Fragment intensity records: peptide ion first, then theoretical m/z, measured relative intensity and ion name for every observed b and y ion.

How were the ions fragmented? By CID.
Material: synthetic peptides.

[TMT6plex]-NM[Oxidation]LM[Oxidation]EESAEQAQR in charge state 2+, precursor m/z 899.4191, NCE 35
mz:502.2732; rel_int:667; annotation:y4
mz:789.3849; rel_int:1000; annotation:y7
mz:880.4106; rel_int:333; annotation:b5
mz:918.4276; rel_int:667; annotation:y8
mz:1296.5649; rel_int:333; annotation:b9

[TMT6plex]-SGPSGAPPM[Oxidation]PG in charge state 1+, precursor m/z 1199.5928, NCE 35
mz:374.2237; rel_int:10; annotation:b2
mz:514.2330; rel_int:280; annotation:y5
mz:558.3085; rel_int:60; annotation:b4
mz:585.2701; rel_int:10; annotation:y6
mz:615.3300; rel_int:180; annotation:b5
mz:686.3671; rel_int:1000; annotation:b6
mz:783.4199; rel_int:60; annotation:b7
mz:826.3763; rel_int:30; annotation:y9
mz:880.4726; rel_int:10; annotation:b8
mz:883.3978; rel_int:70; annotation:y10
mz:1027.5081; rel_int:270; annotation:b9
mz:1124.5608; rel_int:10; annotation:b10

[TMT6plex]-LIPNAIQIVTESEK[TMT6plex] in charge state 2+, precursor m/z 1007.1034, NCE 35
mz:343.2543; rel_int:330; annotation:b1
mz:376.2757; rel_int:110; annotation:y1
mz:456.3383; rel_int:720; annotation:b2
mz:505.3183; rel_int:30; annotation:y2
mz:553.3911; rel_int:20; annotation:b3
mz:592.3503; rel_int:200; annotation:y3
mz:638.3715; rel_int:10; annotation:y9(2+)
mz:667.4340; rel_int:80; annotation:b4
mz:673.8901; rel_int:10; annotation:y10(2+)
mz:721.3929; rel_int:80; annotation:y4
mz:730.9116; rel_int:10; annotation:y11(2+)
mz:738.4711; rel_int:180; annotation:b5
mz:779.4379; rel_int:50; annotation:y12(2+)
mz:822.4406; rel_int:310; annotation:y5
mz:835.9799; rel_int:60; annotation:y13(2+)
mz:851.5552; rel_int:150; annotation:b6
mz:921.5090; rel_int:490; annotation:y6
mz:979.6138; rel_int:210; annotation:b7
mz:1034.5931; rel_int:150; annotation:y7
mz:1092.6979; rel_int:120; annotation:b8
mz:1162.6517; rel_int:220; annotation:y8
mz:1191.7662; rel_int:130; annotation:b9
mz:1275.7357; rel_int:150; annotation:y9
mz:1292.8140; rel_int:40; annotation:b10
mz:1346.7728; rel_int:80; annotation:y10
mz:1421.8566; rel_int:70; annotation:b11
mz:1460.8158; rel_int:20; annotation:y11
mz:1557.8685; rel_int:1000; annotation:y12
mz:1637.9312; rel_int:40; annotation:b13
mz:1670.9526; rel_int:90; annotation:y13

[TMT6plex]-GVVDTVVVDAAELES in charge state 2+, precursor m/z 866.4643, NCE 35
mz:348.1765; rel_int:33; annotation:y3
mz:477.2191; rel_int:67; annotation:y4
mz:485.3285; rel_int:67; annotation:b3
mz:548.2562; rel_int:67; annotation:y5
mz:600.3555; rel_int:100; annotation:b4
mz:619.2933; rel_int:67; annotation:y6
mz:701.4031; rel_int:100; annotation:b5
mz:734.3203; rel_int:300; annotation:y7
mz:800.4716; rel_int:633; annotation:b6
mz:833.3887; rel_int:267; annotation:y8
mz:899.5400; rel_int:533; annotation:b7
mz:932.4571; rel_int:200; annotation:y9
mz:998.6083; rel_int:1000; annotation:b8
mz:1113.6353; rel_int:267; annotation:b9
mz:1132.5732; rel_int:33; annotation:y11
mz:1184.6724; rel_int:333; annotation:b10
mz:1247.6001; rel_int:33; annotation:y12
mz:1255.7096; rel_int:433; annotation:b11
mz:1384.7521; rel_int:433; annotation:b12
mz:1497.8362; rel_int:67; annotation:b13

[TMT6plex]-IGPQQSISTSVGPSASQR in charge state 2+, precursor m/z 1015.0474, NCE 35
mz:343.2543; rel_int:270; annotation:b1
mz:390.2096; rel_int:40; annotation:y3
mz:400.2757; rel_int:170; annotation:b2
mz:461.2467; rel_int:40; annotation:y4
mz:497.3285; rel_int:10; annotation:b3
mz:548.2787; rel_int:40; annotation:y5
mz:625.3871; rel_int:140; annotation:b4
mz:645.3315; rel_int:230; annotation:y6
mz:702.3529; rel_int:770; annotation:y7
mz:702.8575; rel_int:130; annotation:y14(2+)
mz:753.4457; rel_int:260; annotation:b5
mz:801.4213; rel_int:190; annotation:y8
mz:815.4132; rel_int:20; annotation:y16(2+)
mz:840.4777; rel_int:340; annotation:b6
mz:843.9239; rel_int:50; annotation:y17(2+)
mz:888.4534; rel_int:340; annotation:y9
mz:953.5618; rel_int:380; annotation:b7
mz:989.5010; rel_int:220; annotation:y10
mz:1040.5938; rel_int:170; annotation:b8
mz:1076.5331; rel_int:620; annotation:y11
mz:1141.6415; rel_int:160; annotation:b9
mz:1189.6172; rel_int:230; annotation:y12
mz:1228.6735; rel_int:240; annotation:b10
mz:1276.6492; rel_int:400; annotation:y13
mz:1327.7419; rel_int:380; annotation:b11
mz:1384.7633; rel_int:230; annotation:b12
mz:1404.7078; rel_int:210; annotation:y14
mz:1532.7664; rel_int:40; annotation:y15
mz:1568.8481; rel_int:50; annotation:b14
mz:1629.8191; rel_int:290; annotation:y16
mz:1639.8853; rel_int:90; annotation:b15
mz:1686.8406; rel_int:1000; annotation:y17
mz:1726.9172; rel_int:30; annotation:b16
mz:1854.9758; rel_int:150; annotation:b17

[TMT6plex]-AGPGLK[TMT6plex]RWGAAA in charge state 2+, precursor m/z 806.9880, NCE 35
mz:301.2073; rel_int:100; annotation:b1
mz:316.1692; rel_int:10; annotation:y6(2+)
mz:358.2288; rel_int:60; annotation:b2
mz:455.2816; rel_int:20; annotation:b3
mz:475.2299; rel_int:10; annotation:y5
mz:491.8261; rel_int:40; annotation:b6(2+)
mz:494.7981; rel_int:10; annotation:y7(2+)
mz:512.3030; rel_int:40; annotation:b4
mz:551.3401; rel_int:40; annotation:y8(2+)
mz:569.8767; rel_int:190; annotation:b7(2+)
mz:579.8509; rel_int:40; annotation:y9(2+)
mz:625.3871; rel_int:70; annotation:b5
mz:628.3773; rel_int:120; annotation:y10(2+)
mz:631.3311; rel_int:110; annotation:y6
mz:656.8880; rel_int:250; annotation:y11(2+)
mz:662.9163; rel_int:130; annotation:b8(2+)
mz:691.4271; rel_int:170; annotation:b9(2+)
mz:726.9456; rel_int:410; annotation:b10(2+)
mz:762.4642; rel_int:1000; annotation:b11(2+)
mz:982.6450; rel_int:50; annotation:b6
mz:988.5890; rel_int:60; annotation:y7
mz:1101.6730; rel_int:20; annotation:y8
mz:1138.7461; rel_int:10; annotation:b7
mz:1158.6945; rel_int:20; annotation:y9
mz:1255.7473; rel_int:80; annotation:y10
mz:1312.7687; rel_int:210; annotation:y11